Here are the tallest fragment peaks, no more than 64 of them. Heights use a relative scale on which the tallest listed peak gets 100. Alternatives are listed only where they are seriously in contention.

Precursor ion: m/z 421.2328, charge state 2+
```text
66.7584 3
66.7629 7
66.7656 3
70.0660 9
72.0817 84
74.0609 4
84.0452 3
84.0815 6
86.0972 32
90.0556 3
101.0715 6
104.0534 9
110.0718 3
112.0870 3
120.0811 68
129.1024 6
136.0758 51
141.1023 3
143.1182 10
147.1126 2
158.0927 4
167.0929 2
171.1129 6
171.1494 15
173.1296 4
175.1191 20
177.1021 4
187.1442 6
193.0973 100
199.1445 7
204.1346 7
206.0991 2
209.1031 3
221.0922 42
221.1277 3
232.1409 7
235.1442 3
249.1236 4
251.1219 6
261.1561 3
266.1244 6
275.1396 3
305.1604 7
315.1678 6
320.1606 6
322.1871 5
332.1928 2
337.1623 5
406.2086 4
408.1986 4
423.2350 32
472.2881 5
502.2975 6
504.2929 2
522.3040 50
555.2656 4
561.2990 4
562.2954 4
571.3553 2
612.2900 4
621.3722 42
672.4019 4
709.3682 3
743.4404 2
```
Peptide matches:
* GYVVTFR [confident]
Calculated mass: 840.4494 Da | Mass error: +2.0 ppm | Explained intensity: 71% | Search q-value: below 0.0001 | From protein: Lipoprotein (MXAN_7023, Q1CWT7) | Protein positions: 519-525 | Taxon: Myxococcus xanthus | Observed mass: 840.451 Da
Peak annotations:
  175.1191 y1+
  322.1871 y2+
  423.2350 y3+
  522.3040 y4+
  621.3722 y5+
  221.0922 b2+
  320.1606 b3+
  158.0927 y1-NH3+
  305.1604 y2-NH3+
  406.2086 y3-NH3+
  504.2929 y4-H2O+
  193.0973 a2+
  171.1494 int. VV-CO
  199.1445 int. VV
  221.1277 int. TF-CO
  249.1236 int. TF
  72.0817 Imm-V
  74.0609 Imm-T
  112.0870 Imm-R-NH3
  120.0811 Imm-F
  136.0758 Imm-Y

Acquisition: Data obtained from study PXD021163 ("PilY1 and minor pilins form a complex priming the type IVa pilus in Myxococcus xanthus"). The sample comes from Myxococcus xanthus DK 1622. Experimental condition: strain: DK1622 derivative. The peptides come from proteins digested with trypsin. Analysis was carried out on Q Exactive.